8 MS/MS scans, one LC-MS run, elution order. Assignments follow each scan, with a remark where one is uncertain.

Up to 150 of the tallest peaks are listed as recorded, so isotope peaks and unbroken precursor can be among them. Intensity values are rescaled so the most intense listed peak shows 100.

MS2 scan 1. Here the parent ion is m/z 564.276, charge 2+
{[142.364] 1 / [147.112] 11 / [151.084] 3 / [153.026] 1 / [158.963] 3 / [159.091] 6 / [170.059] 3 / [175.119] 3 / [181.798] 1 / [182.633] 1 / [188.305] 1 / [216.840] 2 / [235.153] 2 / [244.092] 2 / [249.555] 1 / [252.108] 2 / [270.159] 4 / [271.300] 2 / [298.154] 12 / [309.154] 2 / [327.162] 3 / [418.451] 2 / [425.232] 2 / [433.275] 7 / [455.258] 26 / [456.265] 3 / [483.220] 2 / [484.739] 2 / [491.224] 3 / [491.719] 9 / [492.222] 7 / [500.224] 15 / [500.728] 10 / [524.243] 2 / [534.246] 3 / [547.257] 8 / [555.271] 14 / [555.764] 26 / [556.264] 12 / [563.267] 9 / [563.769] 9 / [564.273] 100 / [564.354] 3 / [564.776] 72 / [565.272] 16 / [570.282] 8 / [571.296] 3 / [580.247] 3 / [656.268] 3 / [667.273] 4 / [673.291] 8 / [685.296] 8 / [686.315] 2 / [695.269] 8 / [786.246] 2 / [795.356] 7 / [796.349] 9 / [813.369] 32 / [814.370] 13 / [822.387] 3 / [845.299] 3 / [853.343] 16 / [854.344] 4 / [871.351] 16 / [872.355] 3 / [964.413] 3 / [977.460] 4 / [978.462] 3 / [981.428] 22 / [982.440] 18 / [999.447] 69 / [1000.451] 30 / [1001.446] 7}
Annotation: y1+ +K 147.11, y4+ +TGK 433.28, y5+ +D(na) 570.28, y7+ +QD 813.37, y8+ +W 999.45, y8++ 500.22, b5+ 695.27, b7+ +TG 853.34, b8+ +K 981.43, b8++ 491.22, y7-H2O+ 795.36, y7-NH3+ 796.35, y8-NH3++ 491.72, b2-NH3+ 298.15, b3-H2O+ 425.23, b8-NH3+ 964.41, a5+ 667.27, prec-H2O++ 555.27, prec-NH3++ 555.76, prec++ 564.27, QD internal 244.09, Imm-W 159.09, y8-NH3++ isotope 492.22, y8++ isotope 500.73, prec-NH3++ isotope 556.26, prec++ isotope 564.78, prec++ 2nd isotope 565.27, y7+ isotope 814.37, b7+ isotope 854.34, b8+ isotope 982.44, y8+ isotope 1000.45
Plausible peptides:
1. KWQDDTGKK + a sodium ion in place of a proton (+21.982 Da) (site open) 90%
Species: Rattus norvegicus

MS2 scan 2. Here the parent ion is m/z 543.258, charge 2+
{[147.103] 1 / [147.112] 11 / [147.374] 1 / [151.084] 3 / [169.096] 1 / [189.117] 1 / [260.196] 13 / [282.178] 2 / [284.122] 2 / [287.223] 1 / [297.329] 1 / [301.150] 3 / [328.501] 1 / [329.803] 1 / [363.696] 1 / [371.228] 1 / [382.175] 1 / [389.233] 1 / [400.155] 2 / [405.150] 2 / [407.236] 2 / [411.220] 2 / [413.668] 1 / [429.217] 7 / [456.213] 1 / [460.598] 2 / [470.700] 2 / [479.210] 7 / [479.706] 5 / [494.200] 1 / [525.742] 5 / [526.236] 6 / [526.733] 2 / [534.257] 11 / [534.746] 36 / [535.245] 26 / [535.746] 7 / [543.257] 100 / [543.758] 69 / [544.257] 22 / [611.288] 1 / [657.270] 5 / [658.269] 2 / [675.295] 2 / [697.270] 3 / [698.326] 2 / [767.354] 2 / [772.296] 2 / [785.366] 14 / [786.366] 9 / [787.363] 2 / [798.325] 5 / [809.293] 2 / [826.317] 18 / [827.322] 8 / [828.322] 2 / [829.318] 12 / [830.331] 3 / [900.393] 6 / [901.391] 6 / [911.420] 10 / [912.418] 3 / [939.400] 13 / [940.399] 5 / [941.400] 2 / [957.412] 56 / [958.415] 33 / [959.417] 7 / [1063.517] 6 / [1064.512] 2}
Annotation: y1+ +K 147.11, y2+ +L 260.20, y3+ +E 389.23, y6+ +SAE(na) 698.33, y7+ +S 785.37, y8+ +D 900.39, y9+ +G 957.41, y9++ 479.21, b3+ +KGD 301.15, b7+ 697.27, b8+ +E 826.32, b9+ +L 939.40, y3-H2O+ 371.23, y7-H2O+ 767.35, y9-NH3++ 470.70, b2-NH3+ 169.10, b3-NH3+ 284.12, b8-NH3+ 809.29, b8-NH3++ 405.15, a8+ 798.33, prec-H2O++ 534.26, prec-NH3++ 534.75, prec++ 543.26, prec-NH3++ isotope 535.25, prec-NH3++ 2nd isotope 535.75, prec++ isotope 543.76, prec++ 2nd isotope 544.26, y7+ isotope 786.37, y7+ 2nd isotope 787.36, b8+ isotope 827.32, b8+ 2nd isotope 828.32, y8+ isotope 901.39, b9+ isotope 940.40, b9+ 2nd isotope 941.40, y9+ isotope 958.42, y9+ 2nd isotope 959.42
Plausible peptides:
1. KGDSSAEELK, carrying a sodium ion in place of a proton (+21.982 Da) at an undetermined site 90%

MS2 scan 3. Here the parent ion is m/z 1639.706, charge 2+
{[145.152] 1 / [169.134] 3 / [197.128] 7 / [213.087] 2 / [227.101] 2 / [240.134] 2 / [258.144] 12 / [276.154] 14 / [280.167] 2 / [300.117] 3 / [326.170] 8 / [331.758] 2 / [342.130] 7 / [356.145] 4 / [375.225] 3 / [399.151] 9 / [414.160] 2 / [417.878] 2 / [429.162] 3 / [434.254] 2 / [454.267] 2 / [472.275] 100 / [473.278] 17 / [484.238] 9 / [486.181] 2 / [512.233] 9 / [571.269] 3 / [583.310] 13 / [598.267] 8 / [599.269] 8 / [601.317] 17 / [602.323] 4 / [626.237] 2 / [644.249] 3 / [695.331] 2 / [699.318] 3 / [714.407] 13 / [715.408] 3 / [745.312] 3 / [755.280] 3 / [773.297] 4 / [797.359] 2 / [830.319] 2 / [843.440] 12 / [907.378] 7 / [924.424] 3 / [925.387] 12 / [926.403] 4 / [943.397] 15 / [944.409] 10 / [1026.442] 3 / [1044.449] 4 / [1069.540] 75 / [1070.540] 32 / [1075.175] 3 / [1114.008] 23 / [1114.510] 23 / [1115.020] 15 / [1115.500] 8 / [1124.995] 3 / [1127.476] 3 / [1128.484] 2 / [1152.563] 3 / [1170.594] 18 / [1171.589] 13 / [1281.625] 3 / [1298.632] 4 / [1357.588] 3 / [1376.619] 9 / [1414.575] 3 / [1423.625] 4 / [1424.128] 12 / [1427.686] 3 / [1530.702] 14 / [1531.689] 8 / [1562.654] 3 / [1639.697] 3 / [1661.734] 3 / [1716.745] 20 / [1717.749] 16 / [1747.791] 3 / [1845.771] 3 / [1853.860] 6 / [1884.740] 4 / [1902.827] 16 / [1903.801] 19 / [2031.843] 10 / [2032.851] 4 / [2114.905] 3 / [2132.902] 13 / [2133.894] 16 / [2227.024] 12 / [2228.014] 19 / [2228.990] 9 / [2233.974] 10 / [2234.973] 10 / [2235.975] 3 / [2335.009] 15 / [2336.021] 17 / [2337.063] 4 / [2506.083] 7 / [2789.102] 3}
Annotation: y2+ +EK 276.15, y3+ +V 375.23, y4+ +P 472.28, y5+ +E 601.32, y6+ +L 714.41, y7+ +E 843.44, y9+ +PE 1069.54, y10+ +T 1170.59, y11+ +Q 1298.63, y12+ +E 1427.69, y13+ +C 1530.70, y15+ +GE 1716.75, y16+ +E 1845.77, y17+ +G 1902.83, y18+ +E 2031.84, y19+ +T 2132.90, y20+ +T 2233.97, y21+ +T 2335.01, y26++ 1423.63, b7+ 644.25, b8+ +E 773.30, b9+ +G 830.32, b10+ +I 943.40, b11+ +T 1044.45, y2-H2O+ 258.14, y4-H2O+ 454.27, y5-H2O+ 583.31, y10-H2O+ 1152.56, y11-NH3+ 1281.63, y19-H2O+ 2114.91, b5-H2O+ 414.16, b7-H2O+ 626.24, b8-H2O+ 755.28, b10-H2O+ 925.39, b11-H2O+ 1026.44, b12-H2O+ 1127.48, b14-H2O+ 1357.59, b15-H2O+ 1414.58, b27-NH3+ 2789.10, PV-CO internal 169.13, PV internal 197.13, PD internal 213.09, PE internal 227.10, SPD internal 300.12, EPV internal 326.17, PDE internal 342.13, PEE internal 356.15, PDEG internal 399.15, ESPD internal 429.16, PDEGI internal 512.23, PEELE internal 598.27, y4+ isotope 473.28, PEELE internal isotope 599.27, y5+ isotope 602.32, y6+ isotope 715.41, y9+ isotope 1070.54, b12-H2O+ isotope 1128.48, y10+ isotope 1171.59, y26++ isotope 1424.13, y15+ isotope 1717.75, y18+ isotope 2032.85, y19+ isotope 2133.89, y20+ isotope 2234.97, y20+ 2nd isotope 2235.98, y21+ isotope 2336.02
Plausible peptides:
1. GSAESPDEGITTTEGEGECEQTPEELEPVEK isolated at M+1 99%
Chemical formula: C133H209N33O61S
Species: Rattus norvegicus
Order taken from the database: G1-S5, P6-D7, G17-E18, P23-E24, E30-K31

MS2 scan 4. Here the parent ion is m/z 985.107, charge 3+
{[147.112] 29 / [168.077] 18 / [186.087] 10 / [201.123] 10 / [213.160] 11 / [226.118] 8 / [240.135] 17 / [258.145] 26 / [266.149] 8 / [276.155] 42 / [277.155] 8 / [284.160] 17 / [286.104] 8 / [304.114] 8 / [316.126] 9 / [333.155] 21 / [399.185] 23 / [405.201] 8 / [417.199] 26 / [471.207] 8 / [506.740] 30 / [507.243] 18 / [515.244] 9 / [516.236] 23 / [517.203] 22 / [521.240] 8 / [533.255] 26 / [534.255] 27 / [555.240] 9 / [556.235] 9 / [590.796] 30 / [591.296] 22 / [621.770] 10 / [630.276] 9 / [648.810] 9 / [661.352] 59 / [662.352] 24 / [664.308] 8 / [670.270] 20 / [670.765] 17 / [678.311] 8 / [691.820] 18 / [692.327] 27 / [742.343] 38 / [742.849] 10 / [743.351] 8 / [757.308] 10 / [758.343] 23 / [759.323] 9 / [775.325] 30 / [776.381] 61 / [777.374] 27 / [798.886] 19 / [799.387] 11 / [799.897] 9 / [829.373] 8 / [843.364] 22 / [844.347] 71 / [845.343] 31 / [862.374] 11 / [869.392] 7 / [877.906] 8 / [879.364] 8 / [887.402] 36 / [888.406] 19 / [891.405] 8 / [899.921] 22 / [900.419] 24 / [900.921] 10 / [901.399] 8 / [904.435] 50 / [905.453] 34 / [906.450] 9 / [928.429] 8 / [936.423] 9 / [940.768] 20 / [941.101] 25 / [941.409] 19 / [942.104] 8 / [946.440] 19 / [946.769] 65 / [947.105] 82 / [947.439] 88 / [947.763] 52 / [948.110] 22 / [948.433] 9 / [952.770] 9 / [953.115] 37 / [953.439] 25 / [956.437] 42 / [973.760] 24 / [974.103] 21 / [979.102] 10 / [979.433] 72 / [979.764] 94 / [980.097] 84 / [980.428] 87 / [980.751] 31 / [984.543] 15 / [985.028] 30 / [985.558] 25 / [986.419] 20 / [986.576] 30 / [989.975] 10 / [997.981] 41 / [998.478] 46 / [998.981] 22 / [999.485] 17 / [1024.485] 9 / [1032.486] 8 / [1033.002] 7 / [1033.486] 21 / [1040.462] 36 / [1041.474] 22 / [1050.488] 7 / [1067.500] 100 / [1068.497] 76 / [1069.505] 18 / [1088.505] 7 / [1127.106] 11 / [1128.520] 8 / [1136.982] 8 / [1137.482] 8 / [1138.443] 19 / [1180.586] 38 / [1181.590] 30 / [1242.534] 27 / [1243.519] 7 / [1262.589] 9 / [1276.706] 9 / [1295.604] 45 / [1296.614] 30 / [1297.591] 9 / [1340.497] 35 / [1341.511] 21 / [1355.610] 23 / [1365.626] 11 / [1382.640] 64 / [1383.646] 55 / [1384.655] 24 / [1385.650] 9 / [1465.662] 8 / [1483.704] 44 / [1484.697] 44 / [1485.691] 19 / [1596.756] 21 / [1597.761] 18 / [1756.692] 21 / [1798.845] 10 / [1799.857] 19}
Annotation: y1+ +K 147.11, y2+ +E 276.16, y3+ +E 405.20, y24+++ 941.41, b2+ +EK 258.15, b4+ +EE 516.24, b15++ 901.40, b17++ +VG 979.43, y9-H2O++ 517.20, b2-H2O+ 240.14, b7-NH3+ 843.36, b11-H2O+ 1297.59, y2+ isotope 277.16
Plausible peptides:
1. EKEEKESDDKPEIEDVGSDEEEEEK isolated at M+2 45%

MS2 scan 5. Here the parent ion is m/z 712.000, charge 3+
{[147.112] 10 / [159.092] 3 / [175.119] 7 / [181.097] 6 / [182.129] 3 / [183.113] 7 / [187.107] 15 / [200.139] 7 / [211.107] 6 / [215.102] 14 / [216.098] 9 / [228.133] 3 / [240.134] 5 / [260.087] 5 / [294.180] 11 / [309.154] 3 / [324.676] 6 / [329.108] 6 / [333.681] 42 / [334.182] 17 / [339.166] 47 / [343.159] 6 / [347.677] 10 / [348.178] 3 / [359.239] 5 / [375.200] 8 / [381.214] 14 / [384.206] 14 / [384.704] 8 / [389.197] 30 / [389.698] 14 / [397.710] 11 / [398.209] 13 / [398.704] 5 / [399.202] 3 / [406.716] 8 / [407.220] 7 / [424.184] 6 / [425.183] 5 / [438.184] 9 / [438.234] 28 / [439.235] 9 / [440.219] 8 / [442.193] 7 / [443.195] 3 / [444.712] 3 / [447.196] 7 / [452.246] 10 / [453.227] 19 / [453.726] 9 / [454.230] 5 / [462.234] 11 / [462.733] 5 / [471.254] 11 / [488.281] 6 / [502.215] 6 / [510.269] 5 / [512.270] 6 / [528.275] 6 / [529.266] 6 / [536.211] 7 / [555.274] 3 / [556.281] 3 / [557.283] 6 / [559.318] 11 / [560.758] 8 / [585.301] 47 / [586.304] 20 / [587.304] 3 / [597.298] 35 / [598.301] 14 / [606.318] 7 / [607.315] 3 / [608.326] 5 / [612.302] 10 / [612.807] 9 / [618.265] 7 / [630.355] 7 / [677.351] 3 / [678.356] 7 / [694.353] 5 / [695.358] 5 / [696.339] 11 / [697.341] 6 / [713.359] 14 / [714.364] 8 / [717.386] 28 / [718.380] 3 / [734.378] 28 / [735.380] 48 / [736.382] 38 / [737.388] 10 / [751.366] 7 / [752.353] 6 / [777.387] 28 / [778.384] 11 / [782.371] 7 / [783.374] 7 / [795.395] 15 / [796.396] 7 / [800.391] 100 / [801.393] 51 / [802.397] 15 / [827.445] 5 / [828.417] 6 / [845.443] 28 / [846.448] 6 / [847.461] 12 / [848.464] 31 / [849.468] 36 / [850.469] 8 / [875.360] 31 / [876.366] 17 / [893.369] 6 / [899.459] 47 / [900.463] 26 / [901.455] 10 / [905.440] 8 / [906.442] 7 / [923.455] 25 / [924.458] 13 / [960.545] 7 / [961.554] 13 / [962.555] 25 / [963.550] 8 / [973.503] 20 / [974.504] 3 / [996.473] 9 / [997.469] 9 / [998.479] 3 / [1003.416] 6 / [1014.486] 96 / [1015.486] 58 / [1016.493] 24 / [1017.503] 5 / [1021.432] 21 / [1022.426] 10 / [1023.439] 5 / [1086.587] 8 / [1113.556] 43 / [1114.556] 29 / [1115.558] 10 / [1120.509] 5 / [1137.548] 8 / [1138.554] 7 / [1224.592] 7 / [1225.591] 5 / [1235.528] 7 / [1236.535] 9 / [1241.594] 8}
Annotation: y1+ +K 147.11, y2+ +F 294.18, y3+ +S 381.21, y4+ +G 438.23, y5+ +F 585.30, y7+ +SQ 800.39, y8+ +V 899.46, y9+ +D 1014.49, y10+ +V 1113.56, y10++ 557.28, b5+ 471.25, b6+ +G 528.28, b9+ +S(ph)PT 893.37, b9++ 447.20, b10+ +Q 1021.43, b11+ +V 1120.51, b11++ 560.76, b12+ +D 1235.53, b12++ 618.27, y4-NH3++ 211.11, y6-H2O+ 695.36, y6-NH3+ 696.34, y7-H2O+ 782.37, y9-H2O+ 996.47, y9-NH3+ 997.47, y11-NH3+ 1224.59, y11-H2O++ 612.30, b6-H2O+ 510.27, b7-H3PO4+ 597.30, b8-H3PO4+ 694.35, b8-H3PO4++ 347.68, b9-H3PO4+ 795.40, b9-H2O+ 875.36, b9-H2O++ 438.18, b10-H3PO4+ 923.46, b10-H2O+ 1003.42, b10-H3PO4++ 462.23, b10-H2O++ 502.22, b12-H3PO4+ 1137.55, VS internal 187.11, QV-CO internal 200.14, VD internal 215.10, SQ internal 216.10, QV internal 228.13, QVD internal 343.16, b8-H3PO4++ isotope 348.18, y4+ isotope 439.24, b10-H3PO4++ isotope 462.73, y5+ isotope 586.30, y5+ 2nd isotope 587.30, b7-H3PO4+ isotope 598.30, y11-H2O++ isotope 612.81, y6-NH3+ isotope 697.34, y7-H2O+ isotope 783.37, b9-H3PO4+ isotope 796.40, y7+ isotope 801.39, y7+ 2nd isotope 802.40, b9-H2O+ isotope 876.37, y8+ isotope 900.46, b10-H3PO4+ isotope 924.46, y9-NH3+ isotope 998.48, y9+ isotope 1015.49, y9+ 2nd isotope 1016.49, y9+ 3rd isotope 1017.50, y10+ isotope 1114.56, y10+ 2nd isotope 1115.56, b12-H3PO4+ isotope 1138.55, y11-NH3+ isotope 1225.59, b12+ isotope 1236.54
Plausible peptides:
1. KLGGDGS(ph)PTQVDVSQFGSFK 98%
Chemical formula: C90H141N24O34P
Species: Rattus norvegicus
Order taken from the database: K1-D5, S7-T9, S14-Q15

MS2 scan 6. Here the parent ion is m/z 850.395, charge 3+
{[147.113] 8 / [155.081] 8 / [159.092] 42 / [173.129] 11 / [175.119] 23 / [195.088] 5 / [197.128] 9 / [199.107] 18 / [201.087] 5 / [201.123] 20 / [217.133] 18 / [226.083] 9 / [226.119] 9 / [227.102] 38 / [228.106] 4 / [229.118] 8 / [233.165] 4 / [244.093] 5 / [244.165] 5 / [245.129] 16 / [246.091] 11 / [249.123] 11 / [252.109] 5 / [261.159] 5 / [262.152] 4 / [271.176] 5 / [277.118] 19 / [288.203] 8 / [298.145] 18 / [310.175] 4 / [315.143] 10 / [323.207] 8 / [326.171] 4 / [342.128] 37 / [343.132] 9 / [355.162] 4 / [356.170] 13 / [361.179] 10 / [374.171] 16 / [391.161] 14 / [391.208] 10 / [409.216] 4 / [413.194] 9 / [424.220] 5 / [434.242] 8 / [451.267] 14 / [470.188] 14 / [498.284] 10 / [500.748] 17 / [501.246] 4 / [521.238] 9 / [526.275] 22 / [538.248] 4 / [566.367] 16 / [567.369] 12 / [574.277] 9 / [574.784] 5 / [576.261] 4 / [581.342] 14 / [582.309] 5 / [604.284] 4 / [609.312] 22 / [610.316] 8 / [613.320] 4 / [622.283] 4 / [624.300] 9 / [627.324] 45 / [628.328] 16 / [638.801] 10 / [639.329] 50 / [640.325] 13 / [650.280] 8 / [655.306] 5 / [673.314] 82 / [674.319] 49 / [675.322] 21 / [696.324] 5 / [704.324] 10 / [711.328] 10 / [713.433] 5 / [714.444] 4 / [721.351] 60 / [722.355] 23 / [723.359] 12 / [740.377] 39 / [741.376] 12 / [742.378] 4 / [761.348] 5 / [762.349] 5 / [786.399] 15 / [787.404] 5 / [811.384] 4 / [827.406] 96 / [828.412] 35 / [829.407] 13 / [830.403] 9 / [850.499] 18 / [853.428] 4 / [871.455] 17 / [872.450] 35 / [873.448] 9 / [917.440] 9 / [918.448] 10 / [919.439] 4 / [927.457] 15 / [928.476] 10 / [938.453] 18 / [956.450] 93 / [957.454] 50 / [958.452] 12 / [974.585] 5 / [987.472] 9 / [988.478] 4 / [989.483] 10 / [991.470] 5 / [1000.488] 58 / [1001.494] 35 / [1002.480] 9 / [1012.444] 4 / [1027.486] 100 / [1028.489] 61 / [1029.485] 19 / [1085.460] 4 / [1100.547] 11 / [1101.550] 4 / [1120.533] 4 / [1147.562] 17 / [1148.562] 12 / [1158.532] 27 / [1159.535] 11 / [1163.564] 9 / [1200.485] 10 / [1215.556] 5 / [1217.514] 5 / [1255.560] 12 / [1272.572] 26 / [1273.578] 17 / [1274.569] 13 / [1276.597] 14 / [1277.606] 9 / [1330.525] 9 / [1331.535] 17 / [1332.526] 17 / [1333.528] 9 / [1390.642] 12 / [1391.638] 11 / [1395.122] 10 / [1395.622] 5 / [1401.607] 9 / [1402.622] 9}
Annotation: y1+ +R 175.12, y2+ +L 288.20, y3+ +Y 451.27, y4+ +M 582.31, y5+ +G 639.33, y6+ +T 740.38, y7+ +S 827.41, y8+ +E 956.45, y9+ +A 1027.49, y10+ +M 1158.53, y11+ +N 1272.57, y12+ +E 1401.61, b3+ +FAH 356.17, b4+ +G 413.19, b5+ +I 526.28, b6+ +T 627.32, b8+ +PF 871.46, b9+ +E 1000.49, b9++ 500.75, b10+ +F 1147.56, b10++ 574.28, b11+ +E 1276.60, b11++ 638.80, b12+ +N 1390.64, b13++ +M 761.35, y2-NH3+ 271.18, y3-NH3+ 434.24, y8-H2O+ 938.45, y11-NH3+ 1255.56, b6-H2O+ 609.31, b8-H2O+ 853.43, a5+ 498.28, HG internal 195.09, TP internal 199.11, AE internal 201.09, PF-CO internal 217.13, EN-H2O internal 226.08, EN internal 244.09, PF internal 245.13, NM internal 246.09, FE-CO internal 249.12, FE internal 277.12, PFE internal 374.17, FEN internal 391.16, PFEF internal 521.24, PFEFE internal 650.28, b9++ isotope 501.25, b10++ isotope 574.78, b6-H2O+ isotope 610.32, b6+ isotope 628.33, y6+ isotope 741.38, y6+ 2nd isotope 742.38, y7+ isotope 828.41, y8+ isotope 957.45, y8+ 2nd isotope 958.45, b9+ isotope 1001.49, y9+ isotope 1028.49, y9+ 2nd isotope 1029.49, b10+ isotope 1148.56, y10+ isotope 1159.54, y11+ isotope 1273.58, b11+ isotope 1277.61, b12+ isotope 1391.64, y12+ isotope 1402.62
Plausible peptides:
1. FAHGITPFEFENMAESTGMYLR isolated at M+1 99%
Chemical formula: C115H166N28O34S2
Order taken from the database: F1-H3, P7-F8

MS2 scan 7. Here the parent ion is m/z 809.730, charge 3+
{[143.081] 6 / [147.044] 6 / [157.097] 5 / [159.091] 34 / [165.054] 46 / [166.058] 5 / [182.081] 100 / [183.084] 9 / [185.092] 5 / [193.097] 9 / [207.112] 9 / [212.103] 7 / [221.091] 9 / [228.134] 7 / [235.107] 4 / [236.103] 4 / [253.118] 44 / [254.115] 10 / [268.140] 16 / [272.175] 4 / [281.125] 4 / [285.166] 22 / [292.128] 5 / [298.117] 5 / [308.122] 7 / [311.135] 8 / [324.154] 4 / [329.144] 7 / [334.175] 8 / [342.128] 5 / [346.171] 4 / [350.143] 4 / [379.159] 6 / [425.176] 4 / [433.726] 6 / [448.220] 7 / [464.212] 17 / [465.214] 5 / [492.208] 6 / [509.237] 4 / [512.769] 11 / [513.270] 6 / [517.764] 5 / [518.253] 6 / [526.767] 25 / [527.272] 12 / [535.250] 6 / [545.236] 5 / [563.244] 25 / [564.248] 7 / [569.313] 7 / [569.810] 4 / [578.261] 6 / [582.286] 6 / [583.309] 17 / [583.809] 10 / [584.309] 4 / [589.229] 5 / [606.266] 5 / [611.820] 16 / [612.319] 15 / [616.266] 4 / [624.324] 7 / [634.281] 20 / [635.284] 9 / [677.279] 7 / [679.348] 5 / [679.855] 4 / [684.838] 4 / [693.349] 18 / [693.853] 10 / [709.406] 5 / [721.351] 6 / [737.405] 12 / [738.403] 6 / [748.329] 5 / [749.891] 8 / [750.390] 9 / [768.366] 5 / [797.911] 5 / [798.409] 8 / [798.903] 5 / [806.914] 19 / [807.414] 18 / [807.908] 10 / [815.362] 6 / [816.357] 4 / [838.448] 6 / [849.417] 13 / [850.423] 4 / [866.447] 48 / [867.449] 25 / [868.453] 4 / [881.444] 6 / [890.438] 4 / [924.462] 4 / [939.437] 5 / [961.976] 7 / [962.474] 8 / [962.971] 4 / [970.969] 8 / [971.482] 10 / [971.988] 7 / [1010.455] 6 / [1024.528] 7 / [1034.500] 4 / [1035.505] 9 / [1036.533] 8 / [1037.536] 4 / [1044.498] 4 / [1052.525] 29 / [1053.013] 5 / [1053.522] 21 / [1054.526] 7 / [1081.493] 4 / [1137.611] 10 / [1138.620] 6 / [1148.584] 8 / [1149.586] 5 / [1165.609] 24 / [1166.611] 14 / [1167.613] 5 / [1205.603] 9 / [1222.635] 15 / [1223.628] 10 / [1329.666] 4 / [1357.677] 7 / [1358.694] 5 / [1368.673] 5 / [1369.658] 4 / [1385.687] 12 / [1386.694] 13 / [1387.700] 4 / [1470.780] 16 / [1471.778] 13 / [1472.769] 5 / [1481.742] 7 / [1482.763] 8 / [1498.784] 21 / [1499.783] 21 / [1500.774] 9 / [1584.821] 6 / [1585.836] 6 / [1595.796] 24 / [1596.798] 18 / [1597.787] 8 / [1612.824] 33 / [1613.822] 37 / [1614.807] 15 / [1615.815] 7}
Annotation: y7+ 866.45, y7++ 433.73, y10+ +GLT 1137.61, y10++ 569.31, y12+ +YG 1357.68, y12++ 679.35, b22++ 1053.01, y7-NH3+ 849.42, b2-H2O+ 185.09, b4-H2O+ 329.14, b5-H2O+ 492.21, b6-H2O+ 563.24, b8-H2O+ 677.28, b22-NH3++ 1044.50, b6-H2O+ isotope 564.25, y10++ isotope 569.81, y12++ isotope 679.86, y7-NH3+ isotope 850.42, y7+ isotope 867.45, y7+ 2nd isotope 868.45, b22++ isotope 1053.52, y10+ isotope 1138.62
Plausible peptides:
1. TTSGYAGGLSSSYGGLTSPGFRFR isolated at M+1 60%

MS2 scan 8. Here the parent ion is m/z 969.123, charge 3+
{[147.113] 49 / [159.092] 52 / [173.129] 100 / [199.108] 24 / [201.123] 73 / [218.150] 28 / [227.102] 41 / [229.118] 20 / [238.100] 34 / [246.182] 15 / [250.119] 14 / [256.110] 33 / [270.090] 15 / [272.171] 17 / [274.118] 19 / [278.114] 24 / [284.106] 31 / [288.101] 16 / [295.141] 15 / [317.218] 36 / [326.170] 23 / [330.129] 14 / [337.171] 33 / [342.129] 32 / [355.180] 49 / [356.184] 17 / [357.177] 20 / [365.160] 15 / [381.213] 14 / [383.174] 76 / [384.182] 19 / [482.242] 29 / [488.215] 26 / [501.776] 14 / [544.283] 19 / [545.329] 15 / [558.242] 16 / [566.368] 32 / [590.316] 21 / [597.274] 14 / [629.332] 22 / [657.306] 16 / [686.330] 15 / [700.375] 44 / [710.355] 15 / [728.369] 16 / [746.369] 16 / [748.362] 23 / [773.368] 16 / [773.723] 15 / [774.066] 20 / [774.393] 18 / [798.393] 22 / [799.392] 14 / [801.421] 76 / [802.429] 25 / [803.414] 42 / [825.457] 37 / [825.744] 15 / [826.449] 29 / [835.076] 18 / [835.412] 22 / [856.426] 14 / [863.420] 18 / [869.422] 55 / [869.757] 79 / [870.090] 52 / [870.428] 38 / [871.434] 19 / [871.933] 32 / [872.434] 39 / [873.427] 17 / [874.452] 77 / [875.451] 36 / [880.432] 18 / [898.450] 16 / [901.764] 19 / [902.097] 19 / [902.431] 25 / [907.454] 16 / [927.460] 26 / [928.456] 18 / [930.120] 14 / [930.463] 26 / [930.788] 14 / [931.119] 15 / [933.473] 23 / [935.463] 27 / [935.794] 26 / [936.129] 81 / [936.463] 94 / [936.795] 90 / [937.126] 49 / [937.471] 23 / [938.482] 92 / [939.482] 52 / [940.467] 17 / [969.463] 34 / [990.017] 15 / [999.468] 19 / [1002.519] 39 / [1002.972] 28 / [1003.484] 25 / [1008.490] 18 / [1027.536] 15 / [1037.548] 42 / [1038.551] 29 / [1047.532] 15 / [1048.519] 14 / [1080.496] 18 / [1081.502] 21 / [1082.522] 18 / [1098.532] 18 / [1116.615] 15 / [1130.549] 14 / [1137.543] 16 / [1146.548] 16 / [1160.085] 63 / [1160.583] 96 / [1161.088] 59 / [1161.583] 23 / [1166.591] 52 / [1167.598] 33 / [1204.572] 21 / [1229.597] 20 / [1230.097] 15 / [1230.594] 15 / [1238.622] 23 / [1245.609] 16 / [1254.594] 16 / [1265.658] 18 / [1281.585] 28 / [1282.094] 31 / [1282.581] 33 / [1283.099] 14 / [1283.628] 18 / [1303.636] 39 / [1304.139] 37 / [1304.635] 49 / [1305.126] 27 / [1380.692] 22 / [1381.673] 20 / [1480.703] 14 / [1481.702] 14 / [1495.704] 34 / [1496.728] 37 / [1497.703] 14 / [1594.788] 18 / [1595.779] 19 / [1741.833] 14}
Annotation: y23++ 1204.57, b18++ 933.47, b24-H2O++ 1254.59
Plausible peptides:
1. PHFNSREAGSAIADIEVAQLAYNAEDD isolated at M+2 15%
2. ERPSDEEGFLQPHGEKSSENYQIVK isolated at M+2 10%
3. ERPSDEEGFLQPHGEKSSEN(deam)YQIVK isolated at M+1 5%

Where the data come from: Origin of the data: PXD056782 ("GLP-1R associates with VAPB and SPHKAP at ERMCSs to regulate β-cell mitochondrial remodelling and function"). The material is from Rattus norvegicus. Sample conditions: material: beta cell line (insulinoma cells); extract: anti-FLAG co-immunoprecipitate, on-bead tryptic digest. enzyme=trypsin. Fragmentation by HCD; spectra measured on Q Exactive.